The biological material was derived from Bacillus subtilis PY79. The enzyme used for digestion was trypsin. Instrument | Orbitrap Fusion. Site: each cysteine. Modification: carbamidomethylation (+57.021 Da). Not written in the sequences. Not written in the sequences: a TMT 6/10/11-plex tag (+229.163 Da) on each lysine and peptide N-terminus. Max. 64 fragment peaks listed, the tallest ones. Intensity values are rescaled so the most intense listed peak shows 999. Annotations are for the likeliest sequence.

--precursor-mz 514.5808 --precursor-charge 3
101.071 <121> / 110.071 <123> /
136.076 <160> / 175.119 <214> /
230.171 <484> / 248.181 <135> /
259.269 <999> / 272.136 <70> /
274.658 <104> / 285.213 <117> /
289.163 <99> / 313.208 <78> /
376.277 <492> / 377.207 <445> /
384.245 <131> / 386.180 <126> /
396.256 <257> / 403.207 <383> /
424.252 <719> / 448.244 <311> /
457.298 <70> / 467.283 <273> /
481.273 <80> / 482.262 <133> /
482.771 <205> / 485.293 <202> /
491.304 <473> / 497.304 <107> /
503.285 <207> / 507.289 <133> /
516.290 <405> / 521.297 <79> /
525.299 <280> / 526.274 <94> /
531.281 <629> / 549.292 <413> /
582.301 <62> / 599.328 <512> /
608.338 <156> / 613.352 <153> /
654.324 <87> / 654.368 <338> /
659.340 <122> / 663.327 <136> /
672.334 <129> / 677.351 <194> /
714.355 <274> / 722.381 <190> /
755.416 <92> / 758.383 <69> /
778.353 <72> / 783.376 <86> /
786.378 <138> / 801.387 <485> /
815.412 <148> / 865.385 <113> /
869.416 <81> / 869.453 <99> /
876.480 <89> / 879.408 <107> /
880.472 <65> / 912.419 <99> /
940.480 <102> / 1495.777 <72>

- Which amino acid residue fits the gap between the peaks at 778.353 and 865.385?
  Between the peaks lies a gap of 87.032, matching serine (S), for which the residue mass is 87.032.

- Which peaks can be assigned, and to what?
  y1+ = 175.119, y2+ = 289.163, y3+ = 403.207, y4+ = 516.290, y5+ = 663.327, y6+ = 778.353, y7+ = 865.385, b1+ = 377.207, b2+ = 448.244, b3+ = 549.292, b4+ = 677.351, b6+ = 879.408, y2-NH3+ = 272.136, y3-NH3+ = 386.180, y5-CH4SO+ = 599.328, y6-CH4SO+ = 714.355, y7-CH4SO+ = 801.387, b2-CH4SO+ = 384.245, b3-CH4SO+ = 485.293, b3-H2O+ = 531.281, b4-CH4SO+ = 613.352, b4-H2O+ = 659.340, b6-CH4SO+ = 815.412, a3+ = 521.297, Q immonium = 101.071, cleaved tag = 230.171

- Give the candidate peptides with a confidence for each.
  * M[Oxidation]ATQSDM[Oxidation]LNNR: 0.99